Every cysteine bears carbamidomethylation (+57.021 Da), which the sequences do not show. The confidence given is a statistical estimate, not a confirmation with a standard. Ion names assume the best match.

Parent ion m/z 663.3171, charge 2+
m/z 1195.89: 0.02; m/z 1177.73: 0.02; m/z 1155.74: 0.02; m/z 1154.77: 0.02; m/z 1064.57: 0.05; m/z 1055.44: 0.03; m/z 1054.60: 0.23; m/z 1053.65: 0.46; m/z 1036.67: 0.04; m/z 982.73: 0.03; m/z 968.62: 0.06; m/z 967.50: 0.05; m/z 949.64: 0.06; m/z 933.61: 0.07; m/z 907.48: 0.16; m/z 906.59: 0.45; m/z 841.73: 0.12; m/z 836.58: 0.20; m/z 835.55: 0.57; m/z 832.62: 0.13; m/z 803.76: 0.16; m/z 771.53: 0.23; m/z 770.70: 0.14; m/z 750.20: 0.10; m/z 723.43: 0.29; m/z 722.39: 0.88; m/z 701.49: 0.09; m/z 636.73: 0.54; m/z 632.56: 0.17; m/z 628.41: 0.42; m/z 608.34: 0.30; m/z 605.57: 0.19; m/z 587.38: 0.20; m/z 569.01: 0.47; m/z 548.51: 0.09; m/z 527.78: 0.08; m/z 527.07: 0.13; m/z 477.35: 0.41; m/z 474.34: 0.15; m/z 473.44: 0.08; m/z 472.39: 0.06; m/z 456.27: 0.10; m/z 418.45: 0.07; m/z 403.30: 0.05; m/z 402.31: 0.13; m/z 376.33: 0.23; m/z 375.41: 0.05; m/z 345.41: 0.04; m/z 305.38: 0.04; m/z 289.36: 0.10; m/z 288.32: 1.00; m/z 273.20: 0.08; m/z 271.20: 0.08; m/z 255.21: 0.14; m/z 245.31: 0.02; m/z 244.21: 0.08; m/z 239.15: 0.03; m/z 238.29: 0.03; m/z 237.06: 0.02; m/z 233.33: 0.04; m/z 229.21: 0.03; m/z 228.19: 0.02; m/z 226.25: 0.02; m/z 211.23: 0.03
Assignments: y3 +NSR (376.33), y4 +T (477.35), y5 +M (608.34), y6 +N (722.39), y7 +L (835.55), y7^2 (418.45), y8 +A (906.59), y9 +F (1053.65), y10 +T (1154.77), b3 +NGT (273.20), b10 (1064.57), y2-18 (244.21), y10-18^2 (569.01), b3-18 (255.21), b4-18 (402.31), b5-18 (473.44), b5-17 (474.34), b6-17 (587.38), b7-17 (701.49), b9-17 (933.61), y6 13C (723.43), y7 13C (836.58), y8 13C (907.48), y9 13C (1054.60), y10 13C (1155.74)
Candidate: NGTFALNMTNSR - almost certain
Elemental formula: C54H88N18O19S | Theoretical neutral mass: 1324.6194 Da | Mass error: +0.2 ppm | Share of listed intensity explained: 56% | Bond coverage: 9 of 11

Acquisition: Proteins were subjected to digestion with trypsin. The spectra were recorded on LTQ Orbitrap Velos. Fragments were measured at unit resolution, so match them within 0.5 m/z.